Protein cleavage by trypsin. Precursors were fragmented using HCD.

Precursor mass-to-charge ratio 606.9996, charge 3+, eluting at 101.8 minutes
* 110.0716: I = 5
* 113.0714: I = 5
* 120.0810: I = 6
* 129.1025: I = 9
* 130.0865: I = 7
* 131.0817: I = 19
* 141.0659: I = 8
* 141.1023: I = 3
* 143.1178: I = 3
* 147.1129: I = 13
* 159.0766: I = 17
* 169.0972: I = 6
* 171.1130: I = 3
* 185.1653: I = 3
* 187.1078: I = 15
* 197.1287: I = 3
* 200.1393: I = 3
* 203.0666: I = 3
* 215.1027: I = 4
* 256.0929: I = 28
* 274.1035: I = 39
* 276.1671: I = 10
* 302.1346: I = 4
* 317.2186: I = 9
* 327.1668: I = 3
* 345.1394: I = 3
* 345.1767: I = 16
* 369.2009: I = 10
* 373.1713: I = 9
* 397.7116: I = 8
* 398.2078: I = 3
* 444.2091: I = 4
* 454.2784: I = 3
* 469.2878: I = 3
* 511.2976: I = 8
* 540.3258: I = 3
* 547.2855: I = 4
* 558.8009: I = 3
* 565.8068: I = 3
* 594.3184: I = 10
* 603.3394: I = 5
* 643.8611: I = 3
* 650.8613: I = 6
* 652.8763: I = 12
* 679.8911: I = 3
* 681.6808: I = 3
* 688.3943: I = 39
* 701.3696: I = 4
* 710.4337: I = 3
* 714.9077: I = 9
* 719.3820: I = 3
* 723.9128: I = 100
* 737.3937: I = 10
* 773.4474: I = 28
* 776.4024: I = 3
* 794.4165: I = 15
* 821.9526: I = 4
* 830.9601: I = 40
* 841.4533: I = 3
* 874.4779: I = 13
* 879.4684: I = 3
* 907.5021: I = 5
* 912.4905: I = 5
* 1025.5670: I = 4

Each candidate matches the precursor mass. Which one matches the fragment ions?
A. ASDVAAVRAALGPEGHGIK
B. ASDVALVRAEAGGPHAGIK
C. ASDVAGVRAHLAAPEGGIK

A
Looking at matched b and y ions, we get 23 for A, 11 for B and 11 for C.

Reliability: 0.99
Peak identities: 110.07 H immonium | 129.10 y1-H2O | 130.09 y1-NH3 | 131.08 a2 | 141.07 b2-H2O | 143.12 int. VA-CO | 147.11 y1 | 159.08 b2 | 171.11 int. VA | 187.11 int. DV-CO | 203.07 int. SD | 215.10 int. DV | 256.09 b3-H2O | 274.10 b3 | 302.13 int. SDV | 317.22 y3 | 345.18 a4 | 369.20 y7 2+ | 373.17 b4 | 397.71 y8 2+ | 444.21 b5 | 454.28 y4 | 511.30 y5 | 603.34 y12 2+ | 652.88 y13 2+ | 688.39 y14 2+ | 714.91 y15-H2O 2+ | 719.38 y7-H2O | 723.91 y15 2+ | 737.39 y7 | 773.45 y16 2+ | 776.40 y8-H2O | 794.42 y8 | 821.95 y17-H2O 2+ | 830.96 y17 2+ | 841.45 b9 | 874.48 y18 2+ | 907.50 y9 | 912.49 b10 | 1025.57 b11